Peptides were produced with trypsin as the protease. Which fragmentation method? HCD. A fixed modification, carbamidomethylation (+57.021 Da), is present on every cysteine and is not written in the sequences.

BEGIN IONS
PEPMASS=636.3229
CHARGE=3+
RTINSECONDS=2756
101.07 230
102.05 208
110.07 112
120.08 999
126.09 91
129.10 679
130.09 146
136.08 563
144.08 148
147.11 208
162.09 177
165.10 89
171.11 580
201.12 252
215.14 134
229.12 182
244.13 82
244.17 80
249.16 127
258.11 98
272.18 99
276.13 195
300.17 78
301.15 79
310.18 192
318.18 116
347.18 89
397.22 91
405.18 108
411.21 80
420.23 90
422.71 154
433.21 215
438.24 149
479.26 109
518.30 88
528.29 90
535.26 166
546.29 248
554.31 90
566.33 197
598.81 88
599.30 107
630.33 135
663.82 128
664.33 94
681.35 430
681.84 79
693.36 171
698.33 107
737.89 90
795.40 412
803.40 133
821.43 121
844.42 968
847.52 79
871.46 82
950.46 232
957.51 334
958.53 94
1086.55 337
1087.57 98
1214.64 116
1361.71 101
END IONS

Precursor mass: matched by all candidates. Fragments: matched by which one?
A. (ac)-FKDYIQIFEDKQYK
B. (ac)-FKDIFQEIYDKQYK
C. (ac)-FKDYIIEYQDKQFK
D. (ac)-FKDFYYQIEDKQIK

Final answer: B, (ac)-FKDIFQEIYDKQYK.

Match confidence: 99%
Peak assignments: 101.07 [imm Q]; 102.05 [imm E]; 120.08 [imm F]; 129.10 [y1-H2O]; 130.09 [y1-NH3]; 136.08 [imm Y]; 147.11 [y1]; 162.09 [a1]; 201.12 [internal DI-CO]; 229.12 [internal DI]; 244.13 [internal KD]; 258.11 [internal QE]; 276.13 [internal FQ]; 300.17 [b2-H2O]; 301.15 [b2-NH3]; 310.18 [y2]; 318.18 [b2]; 347.18 [b5 2+]; 405.18 [internal FQE]; 411.21 [b6 2+]; 420.23 [y3-H2O]; 422.71 [y6 2+]; 433.21 [b3]; 438.24 [y3]; 479.26 [y7 2+]; 518.30 [a4]; 528.29 [b4-H2O]; 535.26 [y8-NH3 2+]; 546.29 [b4]; 566.33 [y4]; 598.81 [y9-H2O 2+]; 599.30 [y9-NH3 2+]; 630.33 [p-H2O 3+]; 664.33 [y5-NH3]; 681.35 [y5]; 693.36 [b5]; 737.89 [y11 2+]; 795.40 [y12 2+]; 821.43 [b6]; 844.42 [y6]; 950.46 [b7]; 957.51 [y7]; 1086.55 [y8]